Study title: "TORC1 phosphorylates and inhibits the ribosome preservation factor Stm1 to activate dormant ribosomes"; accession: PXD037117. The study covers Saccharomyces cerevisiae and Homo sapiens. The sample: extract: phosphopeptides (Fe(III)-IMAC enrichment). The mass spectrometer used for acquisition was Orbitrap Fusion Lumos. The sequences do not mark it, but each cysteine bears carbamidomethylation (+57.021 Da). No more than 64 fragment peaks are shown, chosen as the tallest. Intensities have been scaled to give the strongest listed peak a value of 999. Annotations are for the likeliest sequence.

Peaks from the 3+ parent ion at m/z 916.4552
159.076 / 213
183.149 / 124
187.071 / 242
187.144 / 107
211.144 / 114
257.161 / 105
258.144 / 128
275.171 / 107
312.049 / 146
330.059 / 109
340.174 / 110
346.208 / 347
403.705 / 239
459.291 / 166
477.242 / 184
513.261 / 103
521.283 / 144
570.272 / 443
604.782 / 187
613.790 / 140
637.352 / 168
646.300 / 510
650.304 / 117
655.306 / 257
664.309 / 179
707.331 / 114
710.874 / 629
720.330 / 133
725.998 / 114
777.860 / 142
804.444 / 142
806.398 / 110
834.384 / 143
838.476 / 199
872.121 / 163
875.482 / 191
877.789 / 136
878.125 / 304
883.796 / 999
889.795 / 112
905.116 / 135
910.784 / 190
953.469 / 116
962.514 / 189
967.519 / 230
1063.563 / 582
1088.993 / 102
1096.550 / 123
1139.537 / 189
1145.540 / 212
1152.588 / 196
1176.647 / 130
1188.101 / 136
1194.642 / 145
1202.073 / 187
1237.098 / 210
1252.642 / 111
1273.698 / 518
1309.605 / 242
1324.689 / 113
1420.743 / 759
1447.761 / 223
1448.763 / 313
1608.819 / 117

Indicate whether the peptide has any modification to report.
Yes, it bears phosphorylation on S3.

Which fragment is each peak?
275.171 -> y2 +QK, 346.208 -> y3 +A, 459.291 -> y4 +I, 838.476 -> y7 +HEI, 967.519 -> y8 +E, 1194.642 -> y10 +NI, 1420.743 -> y12 +PE, 710.874 -> y12(2+), 1608.819 -> y14 +ST, 707.331 -> b5, 806.398 -> b6 +V, 403.705 -> b6(2+), 953.469 -> b7 +F, 477.242 -> b7(2+), 1139.537 -> b9 +AD, 570.272 -> b9(2+), 613.790 -> b10(2+) +S, 664.309 -> b11(2+) +T, 834.384 -> b14(2+) +PEN, 1237.098 -> b21(2+), 257.161 -> y2-H2O, 258.144 -> y2-NH3, 1176.647 -> y10-H2O, 521.283 -> b9-H3PO4(2+), 604.782 -> b10-H2O(2+), 1309.605 -> b11-H2O, 655.306 -> b11-H2O(2+), 1152.588 -> b20-H3PO4(2+), 1188.101 -> b21-H3PO4(2+), 883.796 -> prec-H3PO4(3+), 910.784 -> prec-NH3(3+), 159.076 -> AD-CO internal, 187.071 -> AD internal, 720.330 -> PENIEH internal

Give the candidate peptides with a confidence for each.
* RRS[Phospho]QVVFADSTPENIEHEIIAQK (confidence 99%)

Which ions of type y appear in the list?
y2, y3, y4, y7, y8, y10, y12 and y14.